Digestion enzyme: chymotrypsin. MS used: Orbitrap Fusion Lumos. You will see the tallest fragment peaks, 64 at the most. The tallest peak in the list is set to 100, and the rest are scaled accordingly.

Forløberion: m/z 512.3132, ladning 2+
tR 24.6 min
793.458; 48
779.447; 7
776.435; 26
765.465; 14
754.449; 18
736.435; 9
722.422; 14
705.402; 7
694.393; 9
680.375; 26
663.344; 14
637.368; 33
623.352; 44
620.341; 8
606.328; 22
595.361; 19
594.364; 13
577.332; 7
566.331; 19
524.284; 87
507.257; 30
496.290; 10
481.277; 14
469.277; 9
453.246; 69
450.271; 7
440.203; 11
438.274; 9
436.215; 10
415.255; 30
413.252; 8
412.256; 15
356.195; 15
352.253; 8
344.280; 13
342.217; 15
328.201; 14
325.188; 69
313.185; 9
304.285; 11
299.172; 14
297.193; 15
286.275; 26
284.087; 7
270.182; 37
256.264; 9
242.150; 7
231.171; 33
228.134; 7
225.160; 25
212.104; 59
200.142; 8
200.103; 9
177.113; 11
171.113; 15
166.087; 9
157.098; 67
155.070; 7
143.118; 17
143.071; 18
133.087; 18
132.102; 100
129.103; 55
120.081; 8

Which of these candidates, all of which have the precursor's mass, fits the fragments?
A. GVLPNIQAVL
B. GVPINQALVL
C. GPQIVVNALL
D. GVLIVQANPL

Best fit: A
b and y ion matches: 9 for A, 6 for B, 3 for C and 4 for D.

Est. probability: 0.99
Identified fragments: 129.103 is a2; 132.102 is y1; 157.098 is b2; 231.171 is y2; 270.182 is b3; 299.172 is internal QAV; 313.185 is internal IQA; 325.188 is internal LPN; 356.195 is internal NIQ; 412.256 is y4-H2O; 438.274 is internal LPNI; 453.246 is internal PNIQ; 481.277 is b5; 524.284 is internal PNIQA; 577.332 is b6-NH3; 594.364 is b6; 623.352 is internal PNIQAV; 722.422 is b7; 754.449 is y7; 765.465 is a8; 776.435 is b8-NH3; 793.458 is b8